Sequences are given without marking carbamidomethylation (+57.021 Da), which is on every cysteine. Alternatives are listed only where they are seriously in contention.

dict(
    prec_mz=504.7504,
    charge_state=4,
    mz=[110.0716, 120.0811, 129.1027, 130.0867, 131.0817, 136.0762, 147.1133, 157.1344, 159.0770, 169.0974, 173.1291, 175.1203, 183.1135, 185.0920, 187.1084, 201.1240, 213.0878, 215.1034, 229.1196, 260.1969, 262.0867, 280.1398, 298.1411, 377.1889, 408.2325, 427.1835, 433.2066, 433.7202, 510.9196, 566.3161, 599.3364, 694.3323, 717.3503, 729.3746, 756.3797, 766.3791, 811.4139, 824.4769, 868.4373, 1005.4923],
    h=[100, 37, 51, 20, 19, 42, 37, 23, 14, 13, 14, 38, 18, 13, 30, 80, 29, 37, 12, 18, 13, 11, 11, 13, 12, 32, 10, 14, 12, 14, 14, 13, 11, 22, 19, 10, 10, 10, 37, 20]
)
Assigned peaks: 110.07 (H immonium), 129.10 (y1-H2O), 130.09 (y1-NH3), 147.11 (y1), 187.11 (a2), 215.10 (b2), 260.20 (y2), 427.18 (internal PDVD), 510.92 (y13+++), 599.34 (y4), 717.35 (y12++), 811.41 (y6), 868.44 (y7), 1005.49 (y8)
Match: VDISAPDVDVHGPDW[+15.9949]HLK [60%] / VDISAPDVDVHGPDWH[+15.9949]LK [15%]
The site of the modification is ambiguous.

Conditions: Sample source (organism): Homo sapiens. Conditions of this sample: material: integrin adhesion complexes from keratinocytes; time: 72 h culture; extract: DTBP-crosslinked integrin adhesion complex isolation, in-gel trypsin digestion. For digestion, trypsin was used. What were the spectra measured on? Q Exactive HF.